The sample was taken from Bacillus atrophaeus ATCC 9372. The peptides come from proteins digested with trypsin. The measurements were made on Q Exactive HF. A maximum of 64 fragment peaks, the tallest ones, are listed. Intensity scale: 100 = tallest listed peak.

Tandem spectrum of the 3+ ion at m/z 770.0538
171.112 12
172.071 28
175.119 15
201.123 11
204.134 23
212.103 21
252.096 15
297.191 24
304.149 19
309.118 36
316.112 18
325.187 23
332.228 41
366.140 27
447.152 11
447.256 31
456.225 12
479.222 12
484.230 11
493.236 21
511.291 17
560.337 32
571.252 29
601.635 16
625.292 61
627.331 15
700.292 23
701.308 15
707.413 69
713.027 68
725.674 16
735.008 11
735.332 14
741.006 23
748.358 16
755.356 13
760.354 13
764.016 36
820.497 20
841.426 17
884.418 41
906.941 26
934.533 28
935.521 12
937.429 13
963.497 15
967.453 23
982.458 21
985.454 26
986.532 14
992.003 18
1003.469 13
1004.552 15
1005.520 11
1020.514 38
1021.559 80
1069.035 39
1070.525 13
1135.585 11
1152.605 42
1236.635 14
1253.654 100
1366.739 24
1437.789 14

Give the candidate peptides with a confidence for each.
GNPGGLMDEAITMSNLFIDKGK
Certainty: fairly high, 90%

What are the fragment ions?
171.112 -> internal-GL | 172.071 -> b2 | 204.134 -> y2 | 212.103 -> internal-NP | 252.096 -> b3-17 | 309.118 -> b4-17 | 316.112 -> internal-DEA | 325.187 -> internal-PGGL | 332.228 -> y3 | 366.140 -> b5-17 | 447.152 -> internal-MDEA | 447.256 -> y4 | 456.225 -> internal-PGGLM | 479.222 -> b6-17 | 511.291 -> y9^2 | 560.337 -> y5 | 571.252 -> internal-PGGLMD | 627.331 -> y11^2 | 707.413 -> y6 | 713.027 -> y20^3 | 820.497 -> y7 | 841.426 -> y15^2 | 906.941 -> y16^2 | 934.533 -> y8 | 963.497 -> y17^2 | 992.003 -> y18^2 | 1004.552 -> y9-17 | 1020.514 -> y19^2 | 1021.559 -> y9 | 1069.035 -> y20^2 | 1135.585 -> y10-17 | 1152.605 -> y10 | 1236.635 -> y11-17 | 1253.654 -> y11 | 1366.739 -> y12 | 1437.789 -> y13